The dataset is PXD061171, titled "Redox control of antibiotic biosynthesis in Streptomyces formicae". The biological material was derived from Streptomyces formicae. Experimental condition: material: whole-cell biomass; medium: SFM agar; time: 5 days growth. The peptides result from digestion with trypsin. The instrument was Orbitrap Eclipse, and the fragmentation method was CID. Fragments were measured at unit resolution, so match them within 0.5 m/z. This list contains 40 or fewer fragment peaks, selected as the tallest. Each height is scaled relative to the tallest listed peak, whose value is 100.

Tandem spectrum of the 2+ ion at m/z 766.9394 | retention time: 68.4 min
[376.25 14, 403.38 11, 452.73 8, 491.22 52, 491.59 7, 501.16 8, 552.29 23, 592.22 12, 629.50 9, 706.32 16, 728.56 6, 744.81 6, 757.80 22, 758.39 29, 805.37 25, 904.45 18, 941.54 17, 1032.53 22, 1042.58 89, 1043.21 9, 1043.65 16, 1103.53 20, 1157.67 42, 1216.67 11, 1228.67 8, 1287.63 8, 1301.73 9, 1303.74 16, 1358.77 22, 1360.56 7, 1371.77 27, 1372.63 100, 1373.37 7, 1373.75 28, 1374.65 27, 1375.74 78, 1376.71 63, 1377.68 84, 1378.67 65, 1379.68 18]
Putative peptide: [+304.2071]-ADTNVVQALAAR
Assignment confidence: very strong
PTMs: a TMTpro tag on the N-terminus | Chemical formula: C59[13C]7H114N18[15N]2O21 | Error: -0.0 ppm | Share of listed intensity explained: 39% | Cleavages seen: 11 of 11 | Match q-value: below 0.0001 | Source protein: NADPH-dependent F420 reductase (KY5_2261c, A0A291Q6D1) | Neutral mass: 1531.864 Da
Matched peaks: 376.25 (b1+); 491.22 (b2+); 501.16 (y5+); 592.22 (b3+); 629.50 (y6+); 706.32 (b4+); 728.56 (y7+); 757.80 (p-H2O++); 805.37 (b5+); 904.45 (b6+); 941.54 (y9+); 1032.53 (b7+); 1042.58 (y10+); 1103.53 (b8+); 1157.67 (y11+); 1216.67 (b9+); 1287.63 (b10+); 1358.77 (b11+)